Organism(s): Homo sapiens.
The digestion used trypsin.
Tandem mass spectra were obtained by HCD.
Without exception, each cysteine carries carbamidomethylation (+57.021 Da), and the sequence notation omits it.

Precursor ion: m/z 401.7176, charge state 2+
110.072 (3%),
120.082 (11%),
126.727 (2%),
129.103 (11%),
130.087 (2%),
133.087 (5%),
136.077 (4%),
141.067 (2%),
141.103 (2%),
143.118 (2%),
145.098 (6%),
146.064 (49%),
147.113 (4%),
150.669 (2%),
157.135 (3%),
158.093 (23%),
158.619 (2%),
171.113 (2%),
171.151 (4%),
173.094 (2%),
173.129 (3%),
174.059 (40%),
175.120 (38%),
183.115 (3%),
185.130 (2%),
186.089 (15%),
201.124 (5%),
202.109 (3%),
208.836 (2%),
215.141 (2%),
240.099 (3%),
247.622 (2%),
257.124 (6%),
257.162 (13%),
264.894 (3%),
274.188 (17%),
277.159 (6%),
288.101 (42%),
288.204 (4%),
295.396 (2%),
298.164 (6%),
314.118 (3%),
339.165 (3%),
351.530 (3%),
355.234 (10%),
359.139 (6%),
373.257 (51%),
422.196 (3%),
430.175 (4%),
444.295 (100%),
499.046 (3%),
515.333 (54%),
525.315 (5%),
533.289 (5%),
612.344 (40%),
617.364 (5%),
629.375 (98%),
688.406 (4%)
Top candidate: [Acetyl]-MNAAVVR [almost certain]
Mods: acetylation on the N-terminus
Formula: C33H59N11O10S
Calculated monoisotopic mass: 801.4167 Da
Mass error: +4.9 ppm
Intensity explained: 79%
Backbone bonds with an ion: 6 of 6
Species: Homo sapiens
Neutral mass: 801.421 Da
Stretches of unproven order: none
Assignments: internal-AV-CO (143.118), a1 (146.064), y1-NH3 (158.093), internal-AV (171.113), b1 (174.059), y1 (175.120), internal-NA (186.089), internal-NAA (257.124), y2-NH3 (257.162), y2 (274.188), b2 (288.101), b3 (359.139), y3 (373.257), b4 (430.175), y4 (444.295), y5 (515.333), y6-NH3 (612.344), y6 (629.375)